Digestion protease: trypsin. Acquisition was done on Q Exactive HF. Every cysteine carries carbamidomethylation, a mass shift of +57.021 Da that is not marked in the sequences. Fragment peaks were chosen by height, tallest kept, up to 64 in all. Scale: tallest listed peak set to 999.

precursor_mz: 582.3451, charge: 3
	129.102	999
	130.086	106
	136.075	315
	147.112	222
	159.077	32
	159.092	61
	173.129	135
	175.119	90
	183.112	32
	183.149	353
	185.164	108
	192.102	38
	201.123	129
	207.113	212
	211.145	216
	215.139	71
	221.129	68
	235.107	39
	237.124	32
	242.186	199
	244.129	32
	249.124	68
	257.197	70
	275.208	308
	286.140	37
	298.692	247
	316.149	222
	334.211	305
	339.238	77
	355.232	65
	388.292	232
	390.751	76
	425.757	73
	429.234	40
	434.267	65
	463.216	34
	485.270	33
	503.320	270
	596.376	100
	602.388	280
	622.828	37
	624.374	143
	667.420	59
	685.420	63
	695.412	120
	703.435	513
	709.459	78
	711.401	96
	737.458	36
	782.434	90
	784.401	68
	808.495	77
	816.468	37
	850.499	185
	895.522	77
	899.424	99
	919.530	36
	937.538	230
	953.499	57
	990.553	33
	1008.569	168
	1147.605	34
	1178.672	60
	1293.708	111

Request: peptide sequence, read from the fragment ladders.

From precursor m/z 582.3451 and charge 3+, the neutral mass comes to 1744.013 Da.

y ladder from the C-terminus, baseline water + proton = 19.018:
y1 147.112: +128.094 = K
y2 275.208: +128.096 = K
y3 388.292: +113.084 = L/I
y4 503.320: +115.028 = D
y5 602.388: +99.068 = V
y6 703.435: +101.047 = T
y7 850.499: +147.064 = F
y8 937.538: +87.039 = S
y9 1008.569: +71.031 = A
y11 1178.672: +170.103 = a gap consistent with A + V, or G + L/I
y12 1293.708: +115.036 = D
From the last y ion to the whole peptide (MH+): 451.31 = a stretch that the mass alone does not identify

In the b series, reading runs from the N-terminus and begins at a proton (1.007):
b2 211.145: +210.138 = a gap consistent with L/I + P
b? 624.374: +413.229 = a stretch that the mass alone does not identify
b? 737.458: +113.084 = L/I
b? 808.495: +71.037 = A
b? 895.522: +87.027 = S

The complement of y 1293.708 lies 241.18 from b 211.145: a gap consistent with K + L/I
The complement of y 1178.672 lies 57.02 from b 624.374: G

From these steps alone: {210.138}{241.18}DGLASFTVDLKK. Any L could be I.

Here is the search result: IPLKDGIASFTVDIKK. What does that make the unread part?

- IP: calculated 210.137, observed 210.138
- LK: calculated 241.179, observed 241.18
Peptide mass: 1744.013 Da (calculated).

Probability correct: 99%
Interpreted peaks:
147.112,y1
275.208,y2
388.292,y3
503.320,y4
602.388,y5
703.435,y6
850.499,y7
425.757,y7++
937.538,y8
1008.569,y9
1178.672,y11
1293.708,y12
711.401,y13++
816.468,y15++
211.145,b2
624.374,b6
737.458,b7
808.495,b8
895.522,b9
129.102,y1-H2O
130.086,y1-NH3
257.197,y2-H2O
685.420,y6-H2O
919.530,y8-H2O
990.553,y9-H2O
183.149,a2
596.376,a6
709.459,a7
159.077,internal AS
173.129,internal TV-CO
183.112,internal TV-H2O
201.123,internal TV
207.113,internal SF-CO
221.129,internal FT-CO
235.107,internal SF
242.186,internal LK
244.129,internal KD
249.124,internal FT
286.140,internal DGI
316.149,internal TVD
339.238,internal PLK
429.234,internal TVDI
463.216,internal FTVD